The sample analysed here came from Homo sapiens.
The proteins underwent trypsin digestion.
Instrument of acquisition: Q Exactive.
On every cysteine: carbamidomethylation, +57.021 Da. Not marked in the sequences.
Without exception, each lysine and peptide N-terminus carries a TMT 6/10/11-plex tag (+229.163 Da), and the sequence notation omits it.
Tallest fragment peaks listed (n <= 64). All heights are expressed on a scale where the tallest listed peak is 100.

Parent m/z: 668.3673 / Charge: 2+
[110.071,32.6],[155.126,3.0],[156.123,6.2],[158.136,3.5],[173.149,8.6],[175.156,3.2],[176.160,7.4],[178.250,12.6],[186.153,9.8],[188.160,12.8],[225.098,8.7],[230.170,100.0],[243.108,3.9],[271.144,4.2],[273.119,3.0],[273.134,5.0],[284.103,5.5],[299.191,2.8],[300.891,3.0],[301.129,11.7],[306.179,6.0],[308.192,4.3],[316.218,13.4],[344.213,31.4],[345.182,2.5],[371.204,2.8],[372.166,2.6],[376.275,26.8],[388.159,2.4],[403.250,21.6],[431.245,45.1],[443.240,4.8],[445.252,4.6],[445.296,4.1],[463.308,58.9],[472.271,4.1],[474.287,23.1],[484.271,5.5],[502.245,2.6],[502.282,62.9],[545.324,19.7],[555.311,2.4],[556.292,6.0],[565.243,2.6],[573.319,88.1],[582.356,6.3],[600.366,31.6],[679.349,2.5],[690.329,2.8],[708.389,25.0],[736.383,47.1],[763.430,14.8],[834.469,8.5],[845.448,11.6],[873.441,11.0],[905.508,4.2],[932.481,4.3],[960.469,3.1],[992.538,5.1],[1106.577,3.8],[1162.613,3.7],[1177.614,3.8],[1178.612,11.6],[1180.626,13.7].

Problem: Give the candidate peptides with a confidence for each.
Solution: NSAAYHSK (0.90)

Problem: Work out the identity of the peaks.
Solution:
mz,ion
110.071,imm H
225.098,int HS
230.170,tag ion
273.134,int YH-CO
301.129,int YH
316.218,a1
344.213,b1
372.166,int AYH
376.275,y1
388.159,int YHS
403.250,a2
431.245,b2
445.296,y2-H2O
463.308,y2
474.287,a3
484.271,b3-H2O
502.282,b3
545.324,a4
555.311,b4-H2O
556.292,b4-NH3
573.319,b4
582.356,y3-H2O
600.366,y3
708.389,a5
736.383,b5
763.430,y4
834.469,y5
845.448,a6
873.441,b6
905.508,y6
932.481,a7
960.469,b7
992.538,y7

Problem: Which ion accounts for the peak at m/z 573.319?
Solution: Peak m/z 573.319 -> b4: the first 4 residues (NSAA), charge 1+.

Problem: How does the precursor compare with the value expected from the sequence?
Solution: Calculated m/z: 668.3747; error: -11.1 ppm.

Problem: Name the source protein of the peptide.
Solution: BAR/IMD domain-containing adapter protein 2 (BAIAP2, Q9UQB8), residues 207 to 214.

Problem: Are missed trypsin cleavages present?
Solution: No missed cleavages.